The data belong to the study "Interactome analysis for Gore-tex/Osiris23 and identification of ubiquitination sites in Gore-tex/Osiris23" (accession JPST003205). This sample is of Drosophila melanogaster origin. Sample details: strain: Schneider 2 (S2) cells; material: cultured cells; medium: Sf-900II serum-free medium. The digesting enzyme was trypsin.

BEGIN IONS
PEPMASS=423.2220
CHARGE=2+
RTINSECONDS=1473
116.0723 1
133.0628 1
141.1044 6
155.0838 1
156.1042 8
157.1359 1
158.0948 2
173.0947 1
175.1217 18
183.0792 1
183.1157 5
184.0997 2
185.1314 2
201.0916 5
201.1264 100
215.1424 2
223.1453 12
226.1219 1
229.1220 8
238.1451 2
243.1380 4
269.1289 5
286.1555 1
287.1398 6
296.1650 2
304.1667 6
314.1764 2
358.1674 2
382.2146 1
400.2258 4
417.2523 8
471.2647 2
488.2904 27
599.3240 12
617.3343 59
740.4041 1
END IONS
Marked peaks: {"y1": 175.1217, "y2": 304.1667, "y3": 417.2523, "y4": 488.2904, "y5": 617.3343, "b2": 229.1220, "b3": 358.1674, "y1-NH3": 158.0948, "y2-H2O": 286.1555, "y2-NH3": 287.1398, "y3-NH3": 400.2258, "y4-NH3": 471.2647, "y5-H2O": 599.3240, "a2": 201.1264, "internal-AL-CO": 157.1359, "internal-EA-CO": 173.0947, "internal-EA-H2O": 183.0792, "internal-AL": 185.1314, "internal-EA": 201.0916, "internal-IE-CO": 215.1424, "internal-IE": 243.1380, "internal-IEA-H2O": 296.1650, "internal-IEA": 314.1764}
Likeliest peptide: DIEALER (confident, 98%)
Calculated mass: 844.4290 Da | Error: +0.5 ppm | Observed mass: 844.429 Da | Stretches of unproven order: D1-I2